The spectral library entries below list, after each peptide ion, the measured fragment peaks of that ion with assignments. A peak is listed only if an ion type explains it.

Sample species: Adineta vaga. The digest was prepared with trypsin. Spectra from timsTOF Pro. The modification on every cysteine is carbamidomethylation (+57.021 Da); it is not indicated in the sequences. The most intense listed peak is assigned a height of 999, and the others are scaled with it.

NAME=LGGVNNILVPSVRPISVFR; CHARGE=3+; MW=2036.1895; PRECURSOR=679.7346
#m/e,height,Annotation
328.162,27,internal-VNN
342.180,16,internal-NNI
441.250,24,b5
538.261,74,b6-NH3
555.286,38,b6
640.382,26,a7
651.351,65,b7-NH3
668.373,53,b7
674.064,40,p-NH3+++
685.421,535,y12++
718.431,33,y6
934.049,23,y17++
1157.685,436,y10
1256.748,331,y11
1369.835,999,y12
1482.918,328,y13
1596.960,192,y14
1693.986,62,y15-NH3
1710.997,456,y15
1924.111,123,y18
2037.198,438,p
END
Confidence: 0.99